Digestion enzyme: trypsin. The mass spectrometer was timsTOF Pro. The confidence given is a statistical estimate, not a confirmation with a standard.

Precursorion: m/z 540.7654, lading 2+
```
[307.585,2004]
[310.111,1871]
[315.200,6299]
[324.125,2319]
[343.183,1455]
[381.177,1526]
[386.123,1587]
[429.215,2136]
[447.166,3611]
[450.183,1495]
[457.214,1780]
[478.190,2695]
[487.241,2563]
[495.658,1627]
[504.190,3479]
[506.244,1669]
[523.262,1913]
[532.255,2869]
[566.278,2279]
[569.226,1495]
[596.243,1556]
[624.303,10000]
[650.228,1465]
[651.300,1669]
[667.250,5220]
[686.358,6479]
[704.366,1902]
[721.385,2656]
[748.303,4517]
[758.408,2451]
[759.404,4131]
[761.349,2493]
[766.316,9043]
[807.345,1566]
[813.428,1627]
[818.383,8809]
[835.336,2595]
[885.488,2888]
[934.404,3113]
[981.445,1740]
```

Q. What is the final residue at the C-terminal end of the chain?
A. Lysine, K.

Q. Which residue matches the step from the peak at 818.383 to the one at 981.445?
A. The gap is 163.062, which matches tyrosine (Y), residue mass 163.063.

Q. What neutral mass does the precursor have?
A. The m/z less the proton mass (1.00728), all multiplied by 2, is 1079.516 Da.

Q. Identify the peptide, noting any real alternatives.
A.
#1 VYGHHGDPAK | probable

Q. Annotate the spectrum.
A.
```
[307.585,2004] unknown
[310.111,1871] int. HGD
[315.200,6299] y3
[324.125,2319] unknown
[343.183,1455] unknown
[381.177,1526] unknown
[386.123,1587] unknown
[429.215,2136] unknown
[447.166,3611] int. HHGD
[450.183,1495] unknown
[457.214,1780] b4
[478.190,2695] unknown
[487.241,2563] y5
[495.658,1627] unknown
[504.190,3479] unknown
[506.244,1669] unknown
[523.262,1913] unknown
[532.255,2869] unknown
[566.278,2279] unknown
[569.226,1495] unknown
[596.243,1556] unknown
[624.303,10000] y6
[650.228,1465] unknown
[651.300,1669] b6
[667.250,5220] unknown
[686.358,6479] unknown
[704.366,1902] unknown
[721.385,2656] unknown
[748.303,4517] b7-H2O
[758.408,2451] unknown
[759.404,4131] unknown
[761.349,2493] unknown
[766.316,9043] b7
[807.345,1566] unknown
[813.428,1627] unknown
[818.383,8809] y8
[835.336,2595] unknown
[885.488,2888] unknown
[934.404,3113] b9
[981.445,1740] y9
```

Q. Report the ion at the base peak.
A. At m/z 624.303: y6, corresponding to the last 6 residues (HGDPAK), charge 1+.

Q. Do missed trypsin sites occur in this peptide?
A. No site was missed.

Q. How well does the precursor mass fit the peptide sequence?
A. By calculation the m/z is 540.7647, which means an error of +1.3 ppm.